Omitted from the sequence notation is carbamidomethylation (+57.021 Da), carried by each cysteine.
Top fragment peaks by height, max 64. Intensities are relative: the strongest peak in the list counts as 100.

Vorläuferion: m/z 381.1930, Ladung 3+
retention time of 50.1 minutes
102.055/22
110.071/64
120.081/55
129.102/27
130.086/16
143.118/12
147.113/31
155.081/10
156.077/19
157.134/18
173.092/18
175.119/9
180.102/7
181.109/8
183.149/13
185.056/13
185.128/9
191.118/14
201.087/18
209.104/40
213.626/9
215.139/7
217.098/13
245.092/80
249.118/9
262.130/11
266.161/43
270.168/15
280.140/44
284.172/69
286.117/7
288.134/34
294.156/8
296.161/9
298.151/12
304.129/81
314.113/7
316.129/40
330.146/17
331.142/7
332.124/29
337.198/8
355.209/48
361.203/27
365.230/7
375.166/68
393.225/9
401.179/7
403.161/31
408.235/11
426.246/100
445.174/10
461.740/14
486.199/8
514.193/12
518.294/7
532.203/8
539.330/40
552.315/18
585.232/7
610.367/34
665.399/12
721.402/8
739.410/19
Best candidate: SN(-17.03)FAEALAAHK
Posterior probability: 75%
Alternative assignments: none close
Peak labels: immonium E at 102.06, immonium H at 110.07, immonium F at 120.08, y1-H2O at 129.10, y1-NH3 at 130.09, y1 at 147.11, int AL-CO at 157.13, int AE-CO at 173.09, int AH-CO at 181.11, b2 at 185.06, int AL at 185.13, int AE at 201.09, int AH at 209.10, y4(2+) at 213.63, int N(-17.03)F-CO at 217.10, int N(-17.03)F at 245.09, y2-H2O at 266.16, y5(2+) at 270.17, int AAH at 280.14, y2 at 284.17, a3 at 304.13, b3-H2O at 314.11, int N(-17.03)FA at 316.13, b3 at 332.12, y3-H2O at 337.20, y3 at 355.21, y7-H2O(2+) at 361.20, a4 at 375.17, int LAAH at 393.23, b4 at 403.16, y4-H2O at 408.24, y4 at 426.25, int N(-17.03)FAE at 445.17, b5-H2O at 514.19, b5 at 532.20, y5 at 539.33, b6-H2O at 585.23, y6 at 610.37, y7-H2O at 721.40, y7 at 739.41

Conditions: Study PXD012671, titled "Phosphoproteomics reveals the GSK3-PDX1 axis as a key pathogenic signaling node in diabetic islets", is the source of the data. Species in the dataset: Homo sapiens and Mus musculus. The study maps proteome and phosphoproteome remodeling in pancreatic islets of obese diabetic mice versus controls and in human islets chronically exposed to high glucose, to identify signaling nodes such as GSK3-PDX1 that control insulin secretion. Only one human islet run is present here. Experimental condition: material: pancreatic islets. The digest was prepared with trypsin. The fragmentation method was HCD, and the measurements were made on Q Exactive.